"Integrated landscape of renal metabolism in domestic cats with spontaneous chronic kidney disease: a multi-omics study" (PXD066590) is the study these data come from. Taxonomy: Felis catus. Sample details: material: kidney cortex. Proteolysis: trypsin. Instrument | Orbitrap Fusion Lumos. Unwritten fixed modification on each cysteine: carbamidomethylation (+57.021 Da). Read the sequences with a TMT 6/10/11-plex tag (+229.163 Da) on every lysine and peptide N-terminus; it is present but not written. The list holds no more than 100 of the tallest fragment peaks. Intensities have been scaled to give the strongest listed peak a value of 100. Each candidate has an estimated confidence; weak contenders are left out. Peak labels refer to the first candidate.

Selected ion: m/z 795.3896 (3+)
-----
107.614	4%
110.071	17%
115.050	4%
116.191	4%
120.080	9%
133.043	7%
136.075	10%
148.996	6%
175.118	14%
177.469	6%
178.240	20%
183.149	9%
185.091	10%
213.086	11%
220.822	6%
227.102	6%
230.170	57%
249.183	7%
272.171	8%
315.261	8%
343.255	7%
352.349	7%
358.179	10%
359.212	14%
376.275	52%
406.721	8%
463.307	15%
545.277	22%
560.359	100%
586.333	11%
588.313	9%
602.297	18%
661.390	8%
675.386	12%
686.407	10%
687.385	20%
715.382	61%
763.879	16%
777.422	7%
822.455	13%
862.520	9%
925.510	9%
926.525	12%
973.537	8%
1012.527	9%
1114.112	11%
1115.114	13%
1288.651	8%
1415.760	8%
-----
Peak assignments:
| m/z | ion |
|---|---|
| 376.275 | y1 +K |
| 463.307 | y2 +S |
| 560.359 | y3 +P |
| 675.386 | y4 +D |
| 822.455 | y5 +F |
| 359.212 | b1 +E |
| 545.277 | b3 +AN(+0.98) |
| 602.297 | b4 +G |
| 715.382 | b5 +L |
| 925.510 | b7 +PI |
| 272.171 | y3-NH3++ |
| 687.385 | a5 |
| 185.091 | internal PS |
| 213.086 | internal DP |
| 358.179 | internal PIM(+15.99) |
| 120.080 | F immonium |
| 133.043 | C(cam) immonium |
| 230.170 | tag ion |
ID: EAN(+0.98)GLPIM(+15.99)ESNCFDPSK
Probability: 0.98
Theoretical neutral mass: 2383.1441 Da; Precursor error: +1.2 ppm; Cleavages seen: 10 of 16; Protein match: NADH dehydrogenase [ubiquinone] 1 beta subcomplex subunit 11, mitochondrial (NDUFB11, A0ABI7W8C7); Protein positions: 140-156; Organism: Felis catus; Residues whose order the peaks leave open: A2-N3, P6-I7, M8-C12